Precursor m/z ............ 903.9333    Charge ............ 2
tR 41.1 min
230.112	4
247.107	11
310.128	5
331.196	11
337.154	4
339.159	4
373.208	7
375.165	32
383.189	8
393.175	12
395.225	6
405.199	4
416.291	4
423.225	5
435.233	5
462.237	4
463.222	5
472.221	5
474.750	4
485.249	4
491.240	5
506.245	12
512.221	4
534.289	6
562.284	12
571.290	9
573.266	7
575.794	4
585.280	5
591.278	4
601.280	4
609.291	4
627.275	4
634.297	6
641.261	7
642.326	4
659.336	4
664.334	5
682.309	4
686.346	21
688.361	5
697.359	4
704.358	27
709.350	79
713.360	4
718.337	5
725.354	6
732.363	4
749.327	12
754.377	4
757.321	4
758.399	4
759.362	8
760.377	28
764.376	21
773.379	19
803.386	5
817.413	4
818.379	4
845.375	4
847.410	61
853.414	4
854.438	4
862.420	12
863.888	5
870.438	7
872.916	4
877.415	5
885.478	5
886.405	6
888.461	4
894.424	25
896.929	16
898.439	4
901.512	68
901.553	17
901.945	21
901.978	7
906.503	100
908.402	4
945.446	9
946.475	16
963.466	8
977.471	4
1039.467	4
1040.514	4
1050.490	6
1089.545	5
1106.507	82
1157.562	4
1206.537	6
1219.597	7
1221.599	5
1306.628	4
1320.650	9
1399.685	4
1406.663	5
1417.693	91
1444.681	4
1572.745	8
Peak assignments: y3 +EEK = 405.199, y4 +T = 506.245, y5 +Q = 634.297, y6 +D = 749.327, y7 +L = 862.420, y9 +NL = 1089.545, y12 +TTD = 1406.663, b7 = 718.337, b9 +NL = 945.446, y7-NH3 = 845.375, y13-H2O++ = 759.362, b4-H2O = 383.189, b6-H2O = 585.280, b10-H2O = 1040.514
Candidates, best first:
* IGTETTDNLLDQTEEK - probable
Mods: none
Chemical formula: C74H123N19O33
Order not shown by the fragments: I1-E4, T5-D7, N8-L9, E14-K16

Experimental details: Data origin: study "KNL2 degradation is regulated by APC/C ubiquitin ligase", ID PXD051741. Sample species: Arabidopsis thaliana. The sample: extract: IgG bead affinity purification, in-gel tryptic digest. The peptides result from digestion with trypsin. The mass spectrometer used for acquisition was maXis.